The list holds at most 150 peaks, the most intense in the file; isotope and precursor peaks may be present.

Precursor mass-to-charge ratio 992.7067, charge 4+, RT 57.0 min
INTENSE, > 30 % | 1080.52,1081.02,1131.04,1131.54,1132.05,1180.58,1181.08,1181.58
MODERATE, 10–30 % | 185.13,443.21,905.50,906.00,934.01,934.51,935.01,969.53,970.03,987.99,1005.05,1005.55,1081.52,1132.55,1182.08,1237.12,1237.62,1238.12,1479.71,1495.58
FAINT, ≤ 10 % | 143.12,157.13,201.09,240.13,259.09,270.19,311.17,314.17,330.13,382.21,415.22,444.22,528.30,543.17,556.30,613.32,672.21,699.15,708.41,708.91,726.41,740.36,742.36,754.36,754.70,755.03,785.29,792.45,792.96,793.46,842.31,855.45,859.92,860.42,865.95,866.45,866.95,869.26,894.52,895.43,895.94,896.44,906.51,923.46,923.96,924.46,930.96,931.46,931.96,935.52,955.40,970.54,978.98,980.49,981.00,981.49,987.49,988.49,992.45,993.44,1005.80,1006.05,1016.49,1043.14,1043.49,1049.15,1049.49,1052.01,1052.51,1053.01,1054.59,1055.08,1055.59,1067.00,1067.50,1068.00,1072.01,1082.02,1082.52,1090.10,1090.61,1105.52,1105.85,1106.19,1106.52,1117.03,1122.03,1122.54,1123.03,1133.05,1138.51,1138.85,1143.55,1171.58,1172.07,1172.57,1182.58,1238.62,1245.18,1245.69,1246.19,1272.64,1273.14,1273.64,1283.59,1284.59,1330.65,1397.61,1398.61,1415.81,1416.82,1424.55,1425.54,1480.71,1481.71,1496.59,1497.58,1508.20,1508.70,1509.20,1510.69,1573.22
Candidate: IAEEIGIEGS(ph)DDDALVTGEQDEELSRWEQEQIRK
Confidence: highly likely
Matched intensity: 65%
Source protein: PAX3- and PAX7-binding protein 1 (PAXBP1, Q9Y5B6)
Taxon: Homo sapiens
Neutral mass: 3966.798 Da
Stretches of unproven order: I1-A2, G9-D13, E22-K34
Fragment annotation: 157.13 = a2; 185.13 = b2; 201.09 = internal-AE; 259.09 = internal-EE; 270.19 = internal-IR; 314.17 = b3; 330.13 = internal-AEE; 415.22 = a4; 443.21 = b4; 444.22 = b4 isotope; 528.30 = a5; 556.30 = b5; 613.32 = b6; 726.41 = b7; 754.36 = y18+++; 754.70 = y18+++ isotope; 755.03 = y18+++ 2nd isotope; 855.45 = b8; 865.95 = y13++; 866.45 = y13++ isotope; 866.95 = y13++ 2nd isotope; 923.46 = y14++; 923.96 = y14++ isotope; 924.46 = y14++ 2nd isotope; 978.98 = y15-NH3++; 987.49 = y15++; 987.99 = y15++ isotope; 988.49 = y15++ 2nd isotope; 1052.01 = y16++; 1052.51 = y16++ isotope; 1053.01 = y16++ 2nd isotope; 1072.01 = y17-NH3++; 1080.52 = y17++; 1081.02 = y17++ isotope; 1081.52 = y17++ 2nd isotope; 1082.02 = y17++ 3rd isotope; 1122.03 = y18-H2O++; 1122.54 = y18-NH3++; 1123.03 = y18-NH3++ isotope; 1131.04 = y18++; 1131.54 = y18++ isotope; 1132.05 = y18++ 2nd isotope; 1132.55 = y18++ 3rd isotope; 1171.58 = y19-H2O++; 1172.07 = y19-H2O++ isotope; 1172.57 = y19-H2O++ 2nd isotope; 1180.58 = y19++; 1181.08 = y19++ isotope; 1181.58 = y19++ 2nd isotope; 1182.08 = y19++ 3rd isotope; 1237.12 = y20++; 1237.62 = y20++ isotope; 1238.12 = y20++ 2nd isotope; 1238.62 = y20++ 3rd isotope; 1272.64 = y21++; 1273.14 = y21++ isotope; 1273.64 = y21++ 2nd isotope; 1397.61 = b14-H3PO4; 1398.61 = b14-H3PO4 isotope; 1424.55 = b13; 1425.54 = b13 isotope; 1495.58 = b14; 1496.59 = b14 isotope; 1497.58 = b14 2nd isotope; 1508.20 = y26-H3PO4++; 1508.70 = y26-H3PO4++ isotope; 1509.20 = y26-H3PO4++ 2nd isotope; 1510.69 = b15-H3PO4

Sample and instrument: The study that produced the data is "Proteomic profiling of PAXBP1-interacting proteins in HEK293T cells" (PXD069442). This sample is of Homo sapiens origin. The study maps the protein interaction network of the spliceosome assembly factor PAXBP1 in HEK293T cells to understand how it mediates spliceosome assembly and alternative splicing. Recorded for this sample: strain: HEK293T; material: cells; extract: in-gel tryptic digest of gel slices. Peptides were generated by digestion with trypsin. Acquisition details: instrument Orbitrap Fusion, fragmentation HCD.